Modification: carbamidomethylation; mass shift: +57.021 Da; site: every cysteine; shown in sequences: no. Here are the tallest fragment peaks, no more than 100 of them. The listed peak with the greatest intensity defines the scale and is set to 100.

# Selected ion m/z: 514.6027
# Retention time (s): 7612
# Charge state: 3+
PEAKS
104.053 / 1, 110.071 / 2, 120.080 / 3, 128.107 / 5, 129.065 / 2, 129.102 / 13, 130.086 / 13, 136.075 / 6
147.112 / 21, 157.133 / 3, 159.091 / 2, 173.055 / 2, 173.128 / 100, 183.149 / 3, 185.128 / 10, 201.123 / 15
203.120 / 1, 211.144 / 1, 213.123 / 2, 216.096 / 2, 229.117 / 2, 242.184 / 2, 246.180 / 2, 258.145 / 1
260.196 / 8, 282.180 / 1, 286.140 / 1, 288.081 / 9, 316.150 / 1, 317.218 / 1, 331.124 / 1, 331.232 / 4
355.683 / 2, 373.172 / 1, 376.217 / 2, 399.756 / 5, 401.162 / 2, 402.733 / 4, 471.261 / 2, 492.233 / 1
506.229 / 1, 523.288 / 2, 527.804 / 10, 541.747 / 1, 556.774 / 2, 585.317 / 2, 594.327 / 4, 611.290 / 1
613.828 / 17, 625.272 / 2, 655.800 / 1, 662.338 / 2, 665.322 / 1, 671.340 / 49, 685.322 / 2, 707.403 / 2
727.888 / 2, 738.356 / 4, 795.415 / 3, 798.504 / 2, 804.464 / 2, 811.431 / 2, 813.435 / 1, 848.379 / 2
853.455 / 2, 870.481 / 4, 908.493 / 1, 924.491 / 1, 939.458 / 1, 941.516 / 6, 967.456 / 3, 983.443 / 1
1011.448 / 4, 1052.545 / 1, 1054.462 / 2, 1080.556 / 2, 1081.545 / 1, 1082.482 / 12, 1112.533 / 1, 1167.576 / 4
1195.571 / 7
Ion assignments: AG internal (129.07) | y(1)-H2O (129.10) | y(1)-NH3 (130.09) | imm. Y (136.08) | y(1) (147.11) | LA-CO internal (157.13) | DG internal (173.06) | a(2) (173.13) | LA internal (185.13) | b(2) (201.12) | LD internal (229.12) | y(2)-H2O (242.18) | y(2) (260.20) | LDG internal (286.14) | DGD internal (288.08) | b(3) (316.15) | y(3) (331.23) | b(4) (373.17) | LDGD internal (401.16) | y(8) 2+ (471.26) | y(9) 2+ (527.80) | y(10) 2+ (585.32) | y(11) 2+ (613.83) | y(12)-H2O 2+ (662.34) | y(12) 2+ (671.34) | y(13) 2+ (727.89) | y(7)-NH3 (853.46) | y(7) (870.48) | y(8)-NH3 (924.49) | y(8) (941.52)
Interpretation: SLDGDLAGRYYALK, probability 0.99
PTMs: none
Chemical formula: C69H108N18O22
Calculated monoisotopic mass: 1540.7886 Da
Error: -1.5 ppm
Share of listed intensity explained: 73%
Protein match: Creatine kinase B-type (CKB, P12277)
Protein positions: 164-177

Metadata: The biological material was derived from Homo sapiens. Conditions of this sample: material: colorectal tissue, microdissected cells (FFPE); clinical group: normal mucosa. Tandem mass spectra were obtained by HCD.